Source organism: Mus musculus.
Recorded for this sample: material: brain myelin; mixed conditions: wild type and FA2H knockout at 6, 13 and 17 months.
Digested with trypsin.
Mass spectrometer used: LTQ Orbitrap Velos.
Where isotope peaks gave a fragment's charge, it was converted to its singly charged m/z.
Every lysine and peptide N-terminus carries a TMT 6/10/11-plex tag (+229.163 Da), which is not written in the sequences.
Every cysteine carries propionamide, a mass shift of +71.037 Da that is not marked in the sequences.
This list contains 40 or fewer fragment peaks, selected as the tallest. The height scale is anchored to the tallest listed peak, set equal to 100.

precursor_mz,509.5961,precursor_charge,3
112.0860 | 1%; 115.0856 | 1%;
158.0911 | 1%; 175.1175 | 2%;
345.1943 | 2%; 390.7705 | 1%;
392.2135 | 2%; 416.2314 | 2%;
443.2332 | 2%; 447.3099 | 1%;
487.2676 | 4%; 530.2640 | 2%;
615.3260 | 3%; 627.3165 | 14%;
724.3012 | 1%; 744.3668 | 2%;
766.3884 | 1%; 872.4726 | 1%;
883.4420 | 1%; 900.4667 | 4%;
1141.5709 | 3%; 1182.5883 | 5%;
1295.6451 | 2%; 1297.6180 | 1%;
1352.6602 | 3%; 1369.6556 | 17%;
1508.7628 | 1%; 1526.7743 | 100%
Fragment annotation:
imm(R-17): 112.0860
y1-17: 158.0911
y1: 175.1175
b1: 345.1943
y8^2+: 392.2135
b2: 416.2314
y5: 443.2332
b3: 487.2676
y6: 530.2640
b4: 615.3260
y7: 627.3165
b5: 744.3668
y8-17: 766.3884
a6: 872.4726
b6-17: 883.4420
b6: 900.4667
b9: 1141.5709
y12: 1182.5883
b11: 1295.6451
b12: 1352.6602
p: 1526.7743
First choice: DAAQERPSGPGGR - 90%
Chemical formula: C59[13C]4H104N21[15N]O22
Theoretical neutral mass: 1525.7800 Da
Explained intensity: 87%
Cleavages seen: 11 of 12
Observed mass: 1525.766 Da